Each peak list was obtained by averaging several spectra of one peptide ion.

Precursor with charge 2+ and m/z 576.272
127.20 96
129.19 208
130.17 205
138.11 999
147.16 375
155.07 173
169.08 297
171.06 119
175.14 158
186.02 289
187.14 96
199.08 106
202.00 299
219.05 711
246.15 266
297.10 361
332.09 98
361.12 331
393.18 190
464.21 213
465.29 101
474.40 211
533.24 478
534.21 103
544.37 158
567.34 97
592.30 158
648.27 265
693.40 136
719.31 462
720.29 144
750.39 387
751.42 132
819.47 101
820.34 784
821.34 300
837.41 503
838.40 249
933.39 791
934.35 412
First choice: AM(ox)LTADGDSVR [confident]
Chemical formula: C45H78N14O19S
Calculated monoisotopic mass: 1150.5288 Da
Bonds covered: 7 of 10
Fragment assignments:
mz,ion
933.39,y9
820.34,y8
219.05,b2
533.24,y5
719.31,y7
934.35,y9 13C
361.12,y3
821.34,y8 13C
202.00,b2-NH3
648.27,y6
175.14,y1
720.29,y7 13C
534.21,y5 13C
332.09,b3
567.34,precursor-H2O++

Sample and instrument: The sample was obtained from Zea mays. Ions fragmented via HCD. The fragment scans are low resolution (about ±0.5 m/z).